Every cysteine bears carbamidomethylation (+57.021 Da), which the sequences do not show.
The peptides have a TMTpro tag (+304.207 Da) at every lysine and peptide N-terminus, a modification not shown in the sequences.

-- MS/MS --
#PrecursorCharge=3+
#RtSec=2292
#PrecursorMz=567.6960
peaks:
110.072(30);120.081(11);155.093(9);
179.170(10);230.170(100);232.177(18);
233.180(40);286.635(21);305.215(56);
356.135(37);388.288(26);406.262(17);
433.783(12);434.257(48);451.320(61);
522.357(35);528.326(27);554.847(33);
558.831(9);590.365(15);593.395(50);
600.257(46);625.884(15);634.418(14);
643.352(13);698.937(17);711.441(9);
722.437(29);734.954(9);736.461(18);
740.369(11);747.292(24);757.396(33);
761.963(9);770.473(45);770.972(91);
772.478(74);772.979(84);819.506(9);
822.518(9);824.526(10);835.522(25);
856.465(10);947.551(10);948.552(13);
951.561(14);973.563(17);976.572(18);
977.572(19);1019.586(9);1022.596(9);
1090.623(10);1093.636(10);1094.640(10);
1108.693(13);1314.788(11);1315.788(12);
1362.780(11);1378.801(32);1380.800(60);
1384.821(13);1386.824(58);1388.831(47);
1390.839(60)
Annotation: {"451.32": "y1 +K", "522.36": "y2 +A", "593.40": "y3 +A", "722.44": "y4 +E", "835.52": "y5 +L", "634.42": "y6²⁺ +K", "434.26": "b1 +E", "433.78": "b2²⁺ +K", "1108.69": "b4 +LE", "554.85": "b4²⁺", "590.37": "b5²⁺ +A", "625.88": "b6²⁺ +A", "406.26": "a1", "305.22": "intact tag"}
Call: EKLEAAK (0.99)
Molecular formula: C58[13C]21H136N12[15N]6O21
Intensity explained: 24%

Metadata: Recorded for this sample: organism: Homo sapiens; influenza A virus; strain: A549; material: cells; fraction: F13. The peptides come from proteins digested with trypsin. Precursor fragmentation: HCD.